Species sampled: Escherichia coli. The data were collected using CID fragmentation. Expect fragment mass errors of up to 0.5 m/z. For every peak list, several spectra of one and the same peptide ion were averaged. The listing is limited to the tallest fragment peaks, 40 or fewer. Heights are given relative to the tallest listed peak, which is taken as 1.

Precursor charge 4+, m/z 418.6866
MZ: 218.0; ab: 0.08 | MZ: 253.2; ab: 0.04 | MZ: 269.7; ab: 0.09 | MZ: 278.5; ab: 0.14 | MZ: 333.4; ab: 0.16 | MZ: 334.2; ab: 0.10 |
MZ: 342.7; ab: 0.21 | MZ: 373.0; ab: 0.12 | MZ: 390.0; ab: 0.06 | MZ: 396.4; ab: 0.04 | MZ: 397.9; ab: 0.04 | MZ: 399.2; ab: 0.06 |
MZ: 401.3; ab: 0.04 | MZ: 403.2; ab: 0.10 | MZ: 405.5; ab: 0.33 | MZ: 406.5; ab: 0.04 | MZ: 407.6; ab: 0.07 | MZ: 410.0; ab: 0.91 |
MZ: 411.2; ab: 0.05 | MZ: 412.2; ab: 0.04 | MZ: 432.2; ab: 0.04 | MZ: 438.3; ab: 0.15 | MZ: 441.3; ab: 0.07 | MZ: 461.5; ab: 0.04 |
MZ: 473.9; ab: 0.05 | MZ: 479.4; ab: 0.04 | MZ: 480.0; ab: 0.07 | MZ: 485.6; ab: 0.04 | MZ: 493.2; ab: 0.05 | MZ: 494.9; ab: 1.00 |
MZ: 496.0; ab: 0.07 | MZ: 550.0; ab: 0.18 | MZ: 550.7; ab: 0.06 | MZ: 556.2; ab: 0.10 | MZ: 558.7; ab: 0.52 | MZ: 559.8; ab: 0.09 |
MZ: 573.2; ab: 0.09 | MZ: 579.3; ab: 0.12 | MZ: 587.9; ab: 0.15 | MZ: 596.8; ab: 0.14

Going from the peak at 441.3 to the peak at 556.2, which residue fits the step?
The gap equals 114.9 and corresponds to aspartate (D), which has a residue mass of 115.0.

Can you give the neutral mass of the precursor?
1670.717 Da, where the mass equals 4 times (m/z − 1.00728).

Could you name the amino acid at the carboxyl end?
Lysine (K).

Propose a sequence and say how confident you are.
  DHTSDQLHEEFDAK, almost certain

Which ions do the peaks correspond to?
- 438.3: y7²⁺
- 494.9: y8²⁺ +L
- 558.7: y9²⁺ +Q
- 373.0: y9³⁺
- 253.2: b2 +DH
- 441.3: b4 +TS
- 556.2: b5 +D
- 342.7: b6²⁺ +Q
- 399.2: b7²⁺ +L
- 596.8: b10²⁺ +HEE
- 550.0: y9-H2O²⁺
- 587.9: b10-H2O²⁺

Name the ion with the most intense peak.
The m/z 494.9 peak is y8²⁺, meaning the last 8 residues (LHEEFDAK), charge 2+.

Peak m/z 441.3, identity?
m/z 441.3 is identified as b4, representing the first 4 residues (DHTS), charge 1+.